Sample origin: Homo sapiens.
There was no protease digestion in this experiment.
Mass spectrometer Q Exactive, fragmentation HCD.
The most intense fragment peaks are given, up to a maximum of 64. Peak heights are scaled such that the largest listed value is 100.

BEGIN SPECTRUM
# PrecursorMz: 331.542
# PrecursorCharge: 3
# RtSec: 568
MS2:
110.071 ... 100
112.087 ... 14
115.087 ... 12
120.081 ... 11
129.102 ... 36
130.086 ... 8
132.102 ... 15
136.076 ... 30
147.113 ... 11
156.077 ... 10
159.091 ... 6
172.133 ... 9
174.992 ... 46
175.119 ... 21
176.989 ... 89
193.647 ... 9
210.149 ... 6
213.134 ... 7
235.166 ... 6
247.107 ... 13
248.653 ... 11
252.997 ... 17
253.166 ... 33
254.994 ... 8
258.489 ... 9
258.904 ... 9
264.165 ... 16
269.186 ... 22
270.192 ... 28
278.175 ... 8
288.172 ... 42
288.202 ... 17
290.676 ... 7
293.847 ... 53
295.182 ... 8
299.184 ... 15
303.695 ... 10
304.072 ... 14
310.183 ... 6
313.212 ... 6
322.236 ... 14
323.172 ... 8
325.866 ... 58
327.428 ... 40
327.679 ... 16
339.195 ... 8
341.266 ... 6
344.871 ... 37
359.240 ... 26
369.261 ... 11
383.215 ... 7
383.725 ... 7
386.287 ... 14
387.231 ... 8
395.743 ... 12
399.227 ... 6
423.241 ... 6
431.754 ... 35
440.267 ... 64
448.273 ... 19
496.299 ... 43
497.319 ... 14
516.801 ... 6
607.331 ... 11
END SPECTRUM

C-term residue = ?
L/I, leucine or isoleucine.

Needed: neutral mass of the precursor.
991.604 Da, obtained as 3 × (m/z − 1.00728).

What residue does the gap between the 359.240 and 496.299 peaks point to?
With a residue mass of 137.059, histidine (H) matches the gap of 137.059.

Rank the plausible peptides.
1. LRVQHRAL 0.99

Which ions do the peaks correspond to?
110.071 immonium H | 112.087 immonium R-NH3 | 132.102 y1 | 248.653 y4++ | 253.166 b2-NH3 | 270.192 b2 | 293.847 y7+++ | 325.866 precursor-NH3+++ | 341.266 a3 | 359.240 y3 | 369.261 b3 | 387.231 b6-NH3++ | 395.743 b6++ | 431.754 y7-NH3++ | 440.267 y7++ | 496.299 y4 | 497.319 b4 | 607.331 y5-NH3